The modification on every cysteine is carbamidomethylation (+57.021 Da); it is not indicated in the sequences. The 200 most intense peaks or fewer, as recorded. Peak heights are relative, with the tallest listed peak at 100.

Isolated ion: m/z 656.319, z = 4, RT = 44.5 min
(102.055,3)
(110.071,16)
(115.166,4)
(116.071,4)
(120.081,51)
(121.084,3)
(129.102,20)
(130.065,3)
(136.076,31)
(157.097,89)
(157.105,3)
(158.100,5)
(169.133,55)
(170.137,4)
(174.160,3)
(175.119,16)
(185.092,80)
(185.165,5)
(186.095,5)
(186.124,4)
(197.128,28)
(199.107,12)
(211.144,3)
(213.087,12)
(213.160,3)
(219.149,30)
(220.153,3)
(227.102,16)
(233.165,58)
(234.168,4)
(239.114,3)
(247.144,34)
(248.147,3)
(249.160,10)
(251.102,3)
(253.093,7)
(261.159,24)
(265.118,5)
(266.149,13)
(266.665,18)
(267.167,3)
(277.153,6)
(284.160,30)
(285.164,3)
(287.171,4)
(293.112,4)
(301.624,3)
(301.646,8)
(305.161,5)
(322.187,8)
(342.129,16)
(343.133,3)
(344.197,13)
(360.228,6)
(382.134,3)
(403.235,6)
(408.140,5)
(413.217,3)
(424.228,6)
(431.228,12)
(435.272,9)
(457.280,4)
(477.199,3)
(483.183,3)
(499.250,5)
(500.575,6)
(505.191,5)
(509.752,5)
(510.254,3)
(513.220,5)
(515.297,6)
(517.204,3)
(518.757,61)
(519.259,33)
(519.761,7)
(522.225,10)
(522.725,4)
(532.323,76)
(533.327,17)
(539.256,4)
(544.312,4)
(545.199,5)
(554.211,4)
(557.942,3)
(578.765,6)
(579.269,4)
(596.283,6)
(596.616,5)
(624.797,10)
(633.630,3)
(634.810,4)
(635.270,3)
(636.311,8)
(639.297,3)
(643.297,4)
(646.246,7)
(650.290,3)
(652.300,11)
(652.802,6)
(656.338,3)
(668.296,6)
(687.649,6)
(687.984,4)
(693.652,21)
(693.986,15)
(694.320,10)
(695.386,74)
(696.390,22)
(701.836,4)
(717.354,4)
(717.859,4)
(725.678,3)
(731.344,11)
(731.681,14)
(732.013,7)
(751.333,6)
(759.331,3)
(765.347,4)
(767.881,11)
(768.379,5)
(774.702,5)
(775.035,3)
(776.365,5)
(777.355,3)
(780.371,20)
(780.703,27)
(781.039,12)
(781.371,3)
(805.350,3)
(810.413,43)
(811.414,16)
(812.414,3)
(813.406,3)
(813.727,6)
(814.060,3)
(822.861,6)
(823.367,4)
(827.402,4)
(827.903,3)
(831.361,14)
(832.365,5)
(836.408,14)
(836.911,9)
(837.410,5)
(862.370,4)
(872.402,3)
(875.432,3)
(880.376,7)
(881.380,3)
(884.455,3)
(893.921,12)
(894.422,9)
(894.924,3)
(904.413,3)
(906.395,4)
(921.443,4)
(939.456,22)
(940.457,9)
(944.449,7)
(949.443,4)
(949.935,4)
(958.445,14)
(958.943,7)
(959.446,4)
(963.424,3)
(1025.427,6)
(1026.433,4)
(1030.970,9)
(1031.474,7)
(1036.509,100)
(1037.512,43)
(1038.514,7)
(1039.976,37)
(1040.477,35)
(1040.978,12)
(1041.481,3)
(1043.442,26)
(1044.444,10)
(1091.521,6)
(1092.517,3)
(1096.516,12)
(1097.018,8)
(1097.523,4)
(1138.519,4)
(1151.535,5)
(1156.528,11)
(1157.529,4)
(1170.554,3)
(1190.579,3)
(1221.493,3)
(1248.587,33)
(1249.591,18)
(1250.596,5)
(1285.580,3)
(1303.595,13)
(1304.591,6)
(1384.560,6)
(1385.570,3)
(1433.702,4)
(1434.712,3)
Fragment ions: 175.12 = y1, 322.19 = y2, 435.27 = y3, 532.32 = y4, 266.67 = y4++, 695.39 = y5, 810.41 = y6, 939.46 = y7, 1036.51 = y8, 518.76 = y8++, 1151.54 = y9, 1248.59 = y10, 624.80 = y10++, 1433.70 = y12, 717.35 = y12++, 767.88 = y13++, 557.94 = y14+++, 893.92 = y15++, 596.28 = y15+++, 958.45 = y16++, 639.30 = y16+++, 1039.98 = y17++, 693.65 = y17+++, 1096.52 = y18++, 731.34 = y18+++, 780.37 = y19+++, 185.09 = b2, 284.16 = b3, 431.23 = b4, 544.31 = b5, 643.30 = b17+++, 305.16 = y2-NH3, 515.30 = y4-NH3, 921.44 = y7-H2O, 509.75 = y8-H2O++, 827.40 = y14-H2O++, 949.44 = y16-H2O++, 1030.97 = y17-H2O++, 266.15 = b3-H2O, 413.22 = b4-H2O, 157.10 = a2, 403.24 = a4, 169.13 = int. PV-CO, 186.12 = int. GK, 197.13 = int. PV, 199.11 = int. PE-CO, 211.14 = int. PI, 213.09 = int. PD, 219.15 = int. VF-CO, 227.10 = int. PE, 233.17 = int. FI-CO, 239.11 = int. HT, 247.14 = int. VF, 249.16 = int. IY-CO, 253.09 = int. DH, 261.16 = int. FI, 265.12 = int. YE-CO, 277.15 = int. IY, 287.17 = int. TGK, 293.11 = int. YE, 342.13 = int. DPE, 344.20 = int. PVF, 360.23 = int. VFI, 382.13 = int. EDH, 408.14 = int. YED, 424.23 = int. HTGK, 457.28 = int. PVFI, 483.18 = int. EDHT, 505.19 = int. PEDY, 545.20 = int. YEDH, 554.21 = int. PDPED, 102.06 = E immonium, 110.07 = H immonium, 120.08 = F immonium, 136.08 = Y immonium, 121.08 = F immonium iso1, 158.10 = a2 iso1, 170.14 = int. PV-CO iso1, 186.10 = b2 iso1, 220.15 = int. VF-CO iso1, 234.17 = int. FI-CO iso1, 248.15 = int. VF iso1, 267.17 = y4++ iso1, 285.16 = b3 iso1, 343.13 = int. DPE iso1, 510.25 = y8-H2O++ iso1, 519.26 = y8++ iso1, 519.76 = y8++ iso2, 533.33 = y4 iso1, 596.62 = y15+++ iso1, 693.99 = y17+++ iso1, 694.32 = y17+++ iso2, 696.39 = y5 iso1, 717.86 = y12++ iso1, 731.68 = y18+++ iso1, 732.01 = y18+++ iso2, 768.38 = y13++ iso1, 780.70 = y19+++ iso1, 781.04 = y19+++ iso2, 781.37 = y19+++ iso3, 811.41 = y6 iso1, 812.41 = y6 iso2, 827.90 = y14-H2O++ iso1, 894.42 = y15++ iso1, 894.92 = y15++ iso2, 940.46 = y7 iso1, 958.94 = y16++ iso1, 959.45 = y16++ iso2, 1031.47 = y17-H2O++ iso1, 1037.51 = y8 iso1, 1038.51 = y8 iso2, 1040.48 = y17++ iso1, 1040.98 = y17++ iso2, 1041.48 = y17++ iso3, 1097.02 = y18++ iso1, 1097.52 = y18++ iso2, 1249.59 = y10 iso1, 1250.60 = y10 iso2, 1434.71 = y12 iso1
Sequence: SPVFIYEDHTGKPDPEDYPIFR (near certain, 99%)
Elemental formula: C122H172N28O37; Calculated mass: 2621.2438 Da; Intensity explained: 81%; Backbone bonds with an ion: 19 of 21; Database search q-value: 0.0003

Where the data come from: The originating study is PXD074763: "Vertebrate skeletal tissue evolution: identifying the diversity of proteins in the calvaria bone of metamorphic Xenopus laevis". Sample organism: Xenopus laevis. Sample details: material: calvaria bone (frontoparietal); time: stage NF60 (metamorphic tadpole). Peptides were produced with trypsin as the protease. Acquisition: HCD on Q Exactive HF-X.